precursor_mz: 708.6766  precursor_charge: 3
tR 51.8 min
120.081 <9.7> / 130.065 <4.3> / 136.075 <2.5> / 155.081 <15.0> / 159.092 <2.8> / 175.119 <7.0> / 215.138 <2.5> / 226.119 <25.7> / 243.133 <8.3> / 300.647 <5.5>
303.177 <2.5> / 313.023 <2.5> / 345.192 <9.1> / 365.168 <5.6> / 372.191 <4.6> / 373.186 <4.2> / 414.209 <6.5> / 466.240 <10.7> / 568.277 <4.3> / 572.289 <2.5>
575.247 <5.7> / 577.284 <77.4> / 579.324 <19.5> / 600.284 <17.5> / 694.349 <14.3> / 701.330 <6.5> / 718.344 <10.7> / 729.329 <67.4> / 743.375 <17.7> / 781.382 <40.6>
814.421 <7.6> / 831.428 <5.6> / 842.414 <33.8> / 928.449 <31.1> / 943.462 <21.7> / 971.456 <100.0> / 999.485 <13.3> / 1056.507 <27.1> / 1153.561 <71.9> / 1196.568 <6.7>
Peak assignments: immonium F (120.081), immonium Y (136.075), int. PG (155.081), immonium W (159.092), y_1 (175.119), int. EL-CO (215.138), int. PGA (226.119), int. EL (243.133), b_5++ (300.647), y_2 (303.177), b_6++ (365.168), int. PGAF (373.186), b_4 (414.209), y_3 (466.240), y_10-H2O++ (568.277), a_5 (572.289), int. PGAFSD (575.247), y_10++ (577.284), y_4 (579.324), b_5 (600.284), y_5 (694.349), b_6 (729.329), y_6 (781.382), a_7 (814.421), b_7 (842.414), y_7 (928.449), a_8 (943.462), b_8 (971.456), y_8 (999.485), y_9 (1056.507), y_10 (1153.561), b_11 (1196.568)
Sequence: RDAAWELEPGAFSDLYQR
Probability: 99%
Mods: none; Theoretical neutral mass: 2123.0072 Da; Error: +0.4 ppm; Backbone bonds with an ion: 14 of 17; Protein match: E3 ubiquitin-protein ligase PHF7 (PHF7, Q9BWX1); Protein's organism: Homo sapiens; Residues whose order the peaks leave open: R1-A4

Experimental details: The sample originates from Homo sapiens. Fragmentation by HCD.